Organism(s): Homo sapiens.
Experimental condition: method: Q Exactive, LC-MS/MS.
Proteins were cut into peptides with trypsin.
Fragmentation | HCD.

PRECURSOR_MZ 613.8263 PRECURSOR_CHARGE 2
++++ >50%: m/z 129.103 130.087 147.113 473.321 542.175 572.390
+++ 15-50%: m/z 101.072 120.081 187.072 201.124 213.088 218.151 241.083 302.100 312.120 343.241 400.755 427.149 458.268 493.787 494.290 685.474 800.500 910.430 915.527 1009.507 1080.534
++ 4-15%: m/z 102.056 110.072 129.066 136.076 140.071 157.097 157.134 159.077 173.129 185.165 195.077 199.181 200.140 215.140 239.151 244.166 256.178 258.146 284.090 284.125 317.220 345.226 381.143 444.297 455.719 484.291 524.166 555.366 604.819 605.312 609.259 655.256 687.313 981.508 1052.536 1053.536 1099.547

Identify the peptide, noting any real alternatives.
[Gln->pyro-Glu]-QEADDIVRVAK (near certain)

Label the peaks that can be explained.
147.113 -> y1 +K; 218.151 -> y2 +A; 317.220 -> y3 +V; 473.321 -> y4 +R; 572.390 -> y5 +V; 685.474 -> y6 +I; 343.241 -> y6++; 800.500 -> y7 +D; 400.755 -> y7++; 915.527 -> y8 +D; 458.268 -> y8++; 493.787 -> y9++ +A; 241.083 -> b2 +[Gln->pyro-Glu]-QE; 312.120 -> b3 +A; 427.149 -> b4 +D; 542.175 -> b5 +D; 655.256 -> b6 +I; 910.430 -> b8 +VR; 455.719 -> b8++; 1009.507 -> b9 +V; 1080.534 -> b10 +A; 129.103 -> y1-H2O; 130.087 -> y1-NH3; 200.140 -> y2-H2O; 201.124 -> y2-NH3; 555.366 -> y5-NH3; 524.166 -> b5-H2O; 213.088 -> a2; 284.125 -> a3; 981.508 -> a9; 1052.536 -> a10; 604.819 -> p-H2O++; 605.312 -> p-NH3++; 159.077 -> int. AD-CO; 187.072 -> int. AD; 256.178 -> int. VR; 302.100 -> int. ADD; 484.291 -> int. DIVR; 101.072 -> immonium Q; 102.056 -> immonium E; 494.290 -> y9++ isotope; 1053.536 -> a10 isotope

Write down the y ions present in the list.
y1, y2, y3, y4, y5, y6, y7, y8 and y9.

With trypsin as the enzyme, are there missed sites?
Yes: after R8 (1 in all).

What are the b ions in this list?
b2, b3, b4, b5, b6, b8, b9 and b10.